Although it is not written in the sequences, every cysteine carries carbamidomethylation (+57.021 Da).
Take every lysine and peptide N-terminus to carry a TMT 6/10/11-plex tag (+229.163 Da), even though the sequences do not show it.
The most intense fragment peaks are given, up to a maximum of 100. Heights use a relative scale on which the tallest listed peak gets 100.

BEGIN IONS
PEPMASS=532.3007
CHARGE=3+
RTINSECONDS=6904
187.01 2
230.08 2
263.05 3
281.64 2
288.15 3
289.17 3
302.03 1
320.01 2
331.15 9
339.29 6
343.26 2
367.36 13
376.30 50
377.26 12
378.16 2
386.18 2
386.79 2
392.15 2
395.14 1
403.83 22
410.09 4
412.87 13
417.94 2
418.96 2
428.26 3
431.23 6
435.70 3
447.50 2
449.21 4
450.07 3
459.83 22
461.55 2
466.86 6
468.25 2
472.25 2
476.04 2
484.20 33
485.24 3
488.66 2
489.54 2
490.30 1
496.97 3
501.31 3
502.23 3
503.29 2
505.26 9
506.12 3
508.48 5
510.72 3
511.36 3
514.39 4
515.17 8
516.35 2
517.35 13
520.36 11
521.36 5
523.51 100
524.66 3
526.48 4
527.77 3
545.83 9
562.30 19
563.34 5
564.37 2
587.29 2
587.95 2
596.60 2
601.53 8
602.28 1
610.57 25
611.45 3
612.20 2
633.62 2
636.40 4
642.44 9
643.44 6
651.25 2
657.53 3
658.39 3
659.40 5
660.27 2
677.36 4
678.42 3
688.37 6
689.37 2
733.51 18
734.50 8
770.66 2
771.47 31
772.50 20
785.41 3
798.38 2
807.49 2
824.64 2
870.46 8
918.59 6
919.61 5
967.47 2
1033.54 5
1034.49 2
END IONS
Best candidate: LWIEFDGEK
Est. probability: 99%
Precursor mass error: -0.4 ppm
Matched intensity: 43%
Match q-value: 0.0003
Protein: E3 ubiquitin-protein ligase NEDD4 (NEDD4, P46934)
Organism: Homo sapiens
Observed mass: 1593.880 Da
Fragment ions:
- 339.29: y4^2
- 376.30: y1
- 377.26: y1+i
- 403.83: y5-H2O^2
- 412.87: y5^2
- 459.83: b5^2
- 501.31: a2
- 505.26: y2
- 506.12: y2+i
- 511.36: b2-H2O
- 517.35: b6^2
- 545.83: b7^2
- 562.30: y3
- 563.34: y3+i
- 601.53: b8-H2O^2
- 610.57: b8^2
- 642.44: b3
- 677.36: y4
- 771.47: b4
- 772.50: b4+i
- 918.59: b5
- 1033.54: b6
- 1034.49: b6+i

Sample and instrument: The biological source of the sample is Homo sapiens. Recorded for this sample: fraction: 17. Protease: trypsin. Spectra from Orbitrap Fusion Lumos, fragmentation method CID. MS2 resolution: low (0.5 m/z tolerance).